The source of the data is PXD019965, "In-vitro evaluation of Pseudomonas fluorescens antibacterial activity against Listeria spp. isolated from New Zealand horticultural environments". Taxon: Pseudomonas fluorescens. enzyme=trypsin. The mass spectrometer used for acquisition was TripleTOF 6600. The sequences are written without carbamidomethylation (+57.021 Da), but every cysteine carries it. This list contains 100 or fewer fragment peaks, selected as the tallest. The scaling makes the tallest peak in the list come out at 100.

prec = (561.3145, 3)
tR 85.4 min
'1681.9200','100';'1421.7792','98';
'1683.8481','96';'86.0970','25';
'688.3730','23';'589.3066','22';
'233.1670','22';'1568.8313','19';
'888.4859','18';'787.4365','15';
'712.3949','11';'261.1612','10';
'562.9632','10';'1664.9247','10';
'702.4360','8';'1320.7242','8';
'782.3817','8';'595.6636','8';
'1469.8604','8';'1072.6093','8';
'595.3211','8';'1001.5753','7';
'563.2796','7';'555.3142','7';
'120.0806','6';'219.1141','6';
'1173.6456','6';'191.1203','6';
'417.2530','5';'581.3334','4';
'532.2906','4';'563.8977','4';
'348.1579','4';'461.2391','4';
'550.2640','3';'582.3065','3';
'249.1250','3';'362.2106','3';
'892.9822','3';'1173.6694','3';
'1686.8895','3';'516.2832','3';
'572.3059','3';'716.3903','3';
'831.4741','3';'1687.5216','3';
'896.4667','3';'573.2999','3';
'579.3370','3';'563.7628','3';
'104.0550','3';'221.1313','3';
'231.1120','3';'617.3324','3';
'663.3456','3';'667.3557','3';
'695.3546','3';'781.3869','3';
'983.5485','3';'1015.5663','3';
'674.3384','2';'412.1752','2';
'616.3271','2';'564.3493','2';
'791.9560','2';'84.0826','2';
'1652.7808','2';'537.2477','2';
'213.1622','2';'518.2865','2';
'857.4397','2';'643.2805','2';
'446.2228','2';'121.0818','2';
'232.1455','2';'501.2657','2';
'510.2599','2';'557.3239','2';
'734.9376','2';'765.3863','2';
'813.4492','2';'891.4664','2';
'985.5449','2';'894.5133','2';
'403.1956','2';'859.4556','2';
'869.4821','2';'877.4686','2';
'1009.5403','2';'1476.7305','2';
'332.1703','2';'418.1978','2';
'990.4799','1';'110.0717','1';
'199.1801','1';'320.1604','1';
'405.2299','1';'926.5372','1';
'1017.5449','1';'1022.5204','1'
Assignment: IFTFTALTVVGDGKGR
Chance of being right: 99%
Mass error: +1.0 ppm
Backbone bonds with an ion: 12 of 15
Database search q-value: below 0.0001
From protein: Small ribosomal subunit protein uS5 (rpsE, Q3K605)
Protein positions: 31-46
Species: Pseudomonas fluorescens
Precursor neutral mass: 1680.922 Da
Marked peaks:
86.0970 → Imm-L/I
120.0806 → Imm-F
231.1120 → FT-H2O internal
233.1670 → a2
249.1250 → FT internal
261.1612 → b2
320.1604 → FTA internal
362.2106 → b3
417.2530 → y4
532.2906 → y5
555.3142 → precursor-H2O+++
589.3066 → y6
663.3456 → b6-H2O
688.3730 → y7
787.4365 → y8
877.4686 → b8-H2O
888.4859 → y9
983.5485 → y10-H2O
1001.5753 → y10
1072.6093 → y11
1173.6694 → y12
1320.7242 → y13
1421.7792 → y14
1568.8313 → y15
1681.9200 → precursor